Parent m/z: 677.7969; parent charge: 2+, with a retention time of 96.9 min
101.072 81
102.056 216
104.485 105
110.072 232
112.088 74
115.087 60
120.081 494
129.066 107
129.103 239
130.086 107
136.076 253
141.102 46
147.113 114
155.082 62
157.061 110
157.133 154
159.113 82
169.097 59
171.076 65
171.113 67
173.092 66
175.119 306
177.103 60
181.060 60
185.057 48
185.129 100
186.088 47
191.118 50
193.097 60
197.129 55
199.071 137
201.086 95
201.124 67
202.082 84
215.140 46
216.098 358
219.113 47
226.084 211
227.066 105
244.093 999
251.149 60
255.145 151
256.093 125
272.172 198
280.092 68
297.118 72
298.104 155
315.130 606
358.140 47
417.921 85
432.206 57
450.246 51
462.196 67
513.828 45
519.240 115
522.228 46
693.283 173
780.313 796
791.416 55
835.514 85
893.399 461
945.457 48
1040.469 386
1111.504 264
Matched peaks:
175.12: y1 +R
272.17: y2 +P
432.21: y3 +C[Carbamidomethyl]
519.24: y4 +S
693.28: y5 +C[Propionamide]
780.31: y6 +S
893.40: y7 +L
1040.47: y8 +F
1111.50: y9 +A
244.09: b2 +NE
315.13: b3 +A
462.20: b4 +F
255.15: y2-NH3
226.08: b2-H2O
227.07: b2-NH3
297.12: b3-H2O
298.10: b3-NH3
216.10: a2
173.09: int(EA-CO)
191.12: int(AF-CO)
201.09: int(EA)
201.12: int(LS)
219.11: int(AF)
102.06: Imm-E
112.09: Imm-R-NH3
120.08: Imm-F
Proposed sequence: NEAFLSC[Propionamide]SC[Carbamidomethyl]PR (confidence 0.90)
Calculated mass: 1353.5806 Da
Error: -1.0 ppm
Bond coverage: 9 of 10
Protein: Leucine--tRNA ligase (leuS, Q7WH33)
Location: 488-498
Precursor neutral mass: 1353.579 Da
Residues the ladder does not order: N1-E2

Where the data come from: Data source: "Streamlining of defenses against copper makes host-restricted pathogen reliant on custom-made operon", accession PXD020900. The sample derives from Bordetella bronchiseptica. Sample conditions: material: cells; medium: Stainer-Scholte medium. Protease: trypsin. These spectra were measured on Q Exactive.